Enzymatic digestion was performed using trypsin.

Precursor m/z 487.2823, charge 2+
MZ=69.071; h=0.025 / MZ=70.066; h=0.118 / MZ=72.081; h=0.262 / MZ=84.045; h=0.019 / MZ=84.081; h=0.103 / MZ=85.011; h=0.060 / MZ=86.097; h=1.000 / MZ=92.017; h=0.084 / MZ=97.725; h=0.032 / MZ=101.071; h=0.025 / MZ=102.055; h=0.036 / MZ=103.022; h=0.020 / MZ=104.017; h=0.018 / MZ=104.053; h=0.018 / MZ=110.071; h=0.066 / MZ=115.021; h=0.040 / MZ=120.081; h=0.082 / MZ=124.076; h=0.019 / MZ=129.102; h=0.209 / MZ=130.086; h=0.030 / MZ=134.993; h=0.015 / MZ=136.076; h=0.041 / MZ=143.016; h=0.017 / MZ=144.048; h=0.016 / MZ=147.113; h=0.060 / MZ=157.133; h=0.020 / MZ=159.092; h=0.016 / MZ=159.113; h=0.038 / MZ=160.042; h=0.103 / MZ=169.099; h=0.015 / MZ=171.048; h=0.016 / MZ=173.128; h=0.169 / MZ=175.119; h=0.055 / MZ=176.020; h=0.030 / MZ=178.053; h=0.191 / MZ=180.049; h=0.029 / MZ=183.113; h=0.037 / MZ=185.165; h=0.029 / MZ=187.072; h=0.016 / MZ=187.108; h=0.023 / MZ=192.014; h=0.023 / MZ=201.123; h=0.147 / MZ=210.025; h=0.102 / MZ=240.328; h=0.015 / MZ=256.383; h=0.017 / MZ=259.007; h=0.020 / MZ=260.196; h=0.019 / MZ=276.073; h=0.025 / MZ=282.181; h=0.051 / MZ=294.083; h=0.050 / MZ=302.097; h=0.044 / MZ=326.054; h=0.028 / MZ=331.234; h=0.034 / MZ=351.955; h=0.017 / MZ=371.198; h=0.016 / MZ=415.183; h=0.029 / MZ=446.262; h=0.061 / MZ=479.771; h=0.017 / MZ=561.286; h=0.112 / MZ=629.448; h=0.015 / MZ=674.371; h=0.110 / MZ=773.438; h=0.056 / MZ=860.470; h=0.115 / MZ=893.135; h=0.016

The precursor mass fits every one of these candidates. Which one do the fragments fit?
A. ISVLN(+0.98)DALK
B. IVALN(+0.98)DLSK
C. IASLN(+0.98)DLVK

A - ISVLN(+0.98)DALK. b and y ions with a match: 9 for A, 2 for B and 2 for C.

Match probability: 0.99
Explained peaks: {"imm. L/I": 86.097, "imm. V": 72.081, "y1-H2O": 129.102, "a2": 173.128, "b2": 201.123, "y8": 860.470, "y5": 561.286, "y6": 674.371, "imm. K-NH3": 84.081, "y4": 446.262, "y1": 147.113, "y7": 773.438, "b3-H2O": 282.181, "int(N(+0.98)DA)": 302.097, "int(SV-CO)": 159.113, "b2-H2O": 183.113, "y3": 331.234, "y1-NH3": 130.086, "int(LN(+0.98)DA)": 415.183, "int(SV)": 187.108, "y2": 260.196, "int(DA)": 187.072}